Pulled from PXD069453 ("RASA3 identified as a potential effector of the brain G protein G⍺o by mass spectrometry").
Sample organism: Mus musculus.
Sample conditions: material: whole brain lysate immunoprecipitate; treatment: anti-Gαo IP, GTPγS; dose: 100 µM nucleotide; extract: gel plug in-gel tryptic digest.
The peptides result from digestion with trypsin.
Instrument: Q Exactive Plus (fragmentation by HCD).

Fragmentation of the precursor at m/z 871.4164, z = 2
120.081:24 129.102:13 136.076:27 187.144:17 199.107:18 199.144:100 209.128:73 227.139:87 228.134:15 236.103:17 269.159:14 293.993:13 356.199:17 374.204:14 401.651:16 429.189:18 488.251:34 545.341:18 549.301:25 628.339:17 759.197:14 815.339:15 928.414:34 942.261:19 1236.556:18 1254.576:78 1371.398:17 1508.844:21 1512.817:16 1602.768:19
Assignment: [Delta:H(2)C(2)]-LSFNPTQLEEQC[Carbamidomethyl]HI
Est. probability: 90%
Other candidates: none
PTMs: an acetaldehyde adduct on the N-terminus and carbamidomethylation on C12 | Theoretical neutral mass: 1740.8141 Da | Share of listed intensity explained: 66% | Organism: Bos taurus | Neutral mass: 1740.818 Da | Order not fixed by the main ion series: L1-S2, P5-Q7, E9-Q11, H13-I14
Peak identities: [(199.144, "a2"), (227.139, "b2"), (1254.576, "y10"), (209.128, "b2-H2O"), (488.251, "b4"), (928.414, "y7"), (120.081, "imm F"), (1236.556, "y10-H2O"), (199.107, "internal-PT"), (429.189, "y3"), (356.199, "b3-H2O"), (815.339, "y6"), (269.159, "y2"), (374.204, "b3")]